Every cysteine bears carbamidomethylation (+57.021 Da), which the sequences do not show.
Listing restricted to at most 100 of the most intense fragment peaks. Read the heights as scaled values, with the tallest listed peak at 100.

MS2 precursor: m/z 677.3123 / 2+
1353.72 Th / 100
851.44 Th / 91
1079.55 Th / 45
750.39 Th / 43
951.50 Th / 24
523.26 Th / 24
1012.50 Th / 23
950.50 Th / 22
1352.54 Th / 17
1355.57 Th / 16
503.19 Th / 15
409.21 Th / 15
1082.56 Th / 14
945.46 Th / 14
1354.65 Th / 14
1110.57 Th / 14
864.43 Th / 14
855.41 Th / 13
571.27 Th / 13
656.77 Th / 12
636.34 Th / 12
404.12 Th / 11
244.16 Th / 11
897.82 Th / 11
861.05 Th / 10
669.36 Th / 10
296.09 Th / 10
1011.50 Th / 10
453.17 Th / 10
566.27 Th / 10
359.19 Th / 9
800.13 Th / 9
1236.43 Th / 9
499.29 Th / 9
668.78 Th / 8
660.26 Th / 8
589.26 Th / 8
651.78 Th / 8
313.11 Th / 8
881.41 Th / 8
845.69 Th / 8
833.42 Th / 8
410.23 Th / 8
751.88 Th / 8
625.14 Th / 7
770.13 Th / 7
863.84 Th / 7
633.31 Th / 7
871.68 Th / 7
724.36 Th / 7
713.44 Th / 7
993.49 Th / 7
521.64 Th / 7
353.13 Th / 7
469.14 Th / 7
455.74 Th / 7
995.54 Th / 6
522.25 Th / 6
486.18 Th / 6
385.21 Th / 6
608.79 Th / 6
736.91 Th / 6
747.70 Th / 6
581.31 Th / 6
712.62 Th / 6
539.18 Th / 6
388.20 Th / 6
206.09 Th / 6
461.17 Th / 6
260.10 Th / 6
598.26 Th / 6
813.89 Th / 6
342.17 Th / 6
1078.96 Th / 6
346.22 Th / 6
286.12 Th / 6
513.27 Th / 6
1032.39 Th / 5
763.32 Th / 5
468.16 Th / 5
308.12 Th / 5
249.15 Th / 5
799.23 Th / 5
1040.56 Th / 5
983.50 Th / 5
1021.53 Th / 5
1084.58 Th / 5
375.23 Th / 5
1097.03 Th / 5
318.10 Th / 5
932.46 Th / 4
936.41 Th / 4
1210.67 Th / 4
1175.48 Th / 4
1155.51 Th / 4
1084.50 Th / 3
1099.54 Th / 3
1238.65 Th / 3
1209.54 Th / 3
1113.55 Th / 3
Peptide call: NCEVTNLNAYR (99%)
Monoisotopic mass: 1352.6143 Da | Backbone bonds with an ion: 6 of 10 | Species: Mus musculus | Measured neutral mass: 1352.610 Da | Termini: one end was not made by the enzyme
Marked peaks: 851.44 y7; 1079.55 y9; 750.39 y6; 951.50 y8+i; 523.26 y4; 950.50 y8; 503.19 b4; 636.34 y5; 404.12 b3; 833.42 y7-H2O

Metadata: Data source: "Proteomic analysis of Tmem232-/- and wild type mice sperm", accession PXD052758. The sample analysed here came from Mus musculus. The sample was digested using trypsin. The data come from timsTOF Pro. Where isotope peaks gave a fragment's charge, it was converted to its singly charged m/z.